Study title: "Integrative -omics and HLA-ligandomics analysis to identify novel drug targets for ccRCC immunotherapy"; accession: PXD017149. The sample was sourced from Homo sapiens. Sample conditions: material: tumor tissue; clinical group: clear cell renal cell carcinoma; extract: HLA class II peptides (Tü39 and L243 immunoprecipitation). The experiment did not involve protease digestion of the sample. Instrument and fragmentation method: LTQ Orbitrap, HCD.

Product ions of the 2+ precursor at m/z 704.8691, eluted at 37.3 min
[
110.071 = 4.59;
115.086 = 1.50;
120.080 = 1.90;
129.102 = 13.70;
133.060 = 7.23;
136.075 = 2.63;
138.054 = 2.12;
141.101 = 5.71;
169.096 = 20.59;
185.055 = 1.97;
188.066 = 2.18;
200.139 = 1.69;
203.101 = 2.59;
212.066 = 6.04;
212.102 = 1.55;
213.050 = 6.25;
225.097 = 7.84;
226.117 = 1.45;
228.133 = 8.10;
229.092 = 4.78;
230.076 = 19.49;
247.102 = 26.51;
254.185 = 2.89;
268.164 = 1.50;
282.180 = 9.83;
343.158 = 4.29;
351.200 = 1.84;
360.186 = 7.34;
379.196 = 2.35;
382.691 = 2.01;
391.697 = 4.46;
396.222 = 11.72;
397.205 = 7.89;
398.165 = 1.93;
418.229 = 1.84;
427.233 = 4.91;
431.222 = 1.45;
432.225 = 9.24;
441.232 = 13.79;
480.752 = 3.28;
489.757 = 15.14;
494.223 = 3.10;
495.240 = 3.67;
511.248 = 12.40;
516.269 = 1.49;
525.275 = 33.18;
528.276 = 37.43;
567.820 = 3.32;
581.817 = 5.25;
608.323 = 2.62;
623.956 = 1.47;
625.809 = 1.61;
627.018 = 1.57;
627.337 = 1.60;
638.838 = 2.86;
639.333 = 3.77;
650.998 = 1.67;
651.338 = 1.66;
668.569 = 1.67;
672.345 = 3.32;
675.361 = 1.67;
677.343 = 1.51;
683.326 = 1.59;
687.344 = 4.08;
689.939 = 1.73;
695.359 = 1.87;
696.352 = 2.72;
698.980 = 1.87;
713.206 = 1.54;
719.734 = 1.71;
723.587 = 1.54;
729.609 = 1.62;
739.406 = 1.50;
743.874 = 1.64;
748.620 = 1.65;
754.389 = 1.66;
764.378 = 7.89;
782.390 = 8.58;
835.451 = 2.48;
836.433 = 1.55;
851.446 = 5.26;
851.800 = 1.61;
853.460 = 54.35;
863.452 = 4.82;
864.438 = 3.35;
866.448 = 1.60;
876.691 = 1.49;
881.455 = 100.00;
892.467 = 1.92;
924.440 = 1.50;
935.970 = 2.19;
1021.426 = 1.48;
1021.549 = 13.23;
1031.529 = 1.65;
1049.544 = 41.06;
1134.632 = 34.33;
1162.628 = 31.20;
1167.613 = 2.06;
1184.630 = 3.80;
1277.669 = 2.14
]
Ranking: {"SHNRISSVPAINN": "secure, 99%"}
Mods: none
Elemental formula: C58H97N21O20
Calculated monoisotopic mass: 1407.7219 Da
Matched intensity: 81%
Bond coverage: 10 of 12
Protein: Prolargin (PRELP, P51888)
Precursor neutral mass: 1407.724 Da
Order taken from the database: S1-H2, N3-R4
What each peak is: 110.071 Imm-H, 133.060 y1, 141.101 internal PA-CO, 169.096 internal PA, 200.139 internal IN-CO, 225.097 b2, 228.133 internal IN, 229.092 y2-H2O, 230.076 y2-NH3, 247.102 y2, 268.164 internal VPA, 282.180 internal PAI, 343.158 y3-NH3, 360.186 y3, 382.691 b7-H2O 2+, 391.697 b7 2+, 396.222 internal PAIN, 431.222 y4, 432.225 b8-H2O 2+, 441.232 b8 2+, 480.752 b9-H2O 2+, 489.757 b9 2+, 495.240 b4, 511.248 y5-NH3, 516.269 b10-H2O 2+, 525.275 b10 2+, 528.276 y5, 581.817 b11 2+, 608.323 b5, 627.337 y6, 638.838 b12 2+, 677.343 b6-H2O, 695.359 b6, 696.352 precursor-NH3 2+, 754.389 a7, 764.378 b7-H2O, 782.390 b7, 853.460 a8, 863.452 b8-H2O, 881.455 b8, 1021.549 a10, 1031.529 b10-H2O, 1049.544 b10, 1134.632 a11, 1162.628 b11, 1167.613 y11-NH3, 1184.630 y11